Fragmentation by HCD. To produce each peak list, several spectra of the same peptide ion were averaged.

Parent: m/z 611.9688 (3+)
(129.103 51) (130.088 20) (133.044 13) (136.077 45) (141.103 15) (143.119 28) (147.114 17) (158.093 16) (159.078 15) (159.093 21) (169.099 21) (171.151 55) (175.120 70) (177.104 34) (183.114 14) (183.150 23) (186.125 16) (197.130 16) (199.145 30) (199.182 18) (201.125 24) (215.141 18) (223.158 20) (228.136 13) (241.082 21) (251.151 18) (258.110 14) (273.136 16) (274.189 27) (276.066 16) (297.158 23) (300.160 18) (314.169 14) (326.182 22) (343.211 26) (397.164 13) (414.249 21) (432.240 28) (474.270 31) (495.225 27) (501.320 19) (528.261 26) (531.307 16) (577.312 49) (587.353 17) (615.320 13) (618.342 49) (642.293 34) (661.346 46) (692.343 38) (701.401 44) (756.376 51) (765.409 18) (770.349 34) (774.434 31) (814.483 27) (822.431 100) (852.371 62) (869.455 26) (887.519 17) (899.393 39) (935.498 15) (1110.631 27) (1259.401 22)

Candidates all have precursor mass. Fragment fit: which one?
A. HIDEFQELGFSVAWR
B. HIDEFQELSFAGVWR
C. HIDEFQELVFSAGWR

Answer: A
Matched b and y ion counts: 11 for A, 8 for B and 8 for C.

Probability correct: 0.99
Fragment ions: 158.093 y1-17 | 159.093 immonium W | 175.120 y1 | 223.158 a2 | 251.151 b2 | 300.160 int ELG | 432.240 y3 | 495.225 b4 | 531.307 y4 | 618.342 y5 | 642.293 b5 | 661.346 y11-18(2+) | 765.409 y6 | 770.349 b6 | 822.431 y7 | 899.393 b7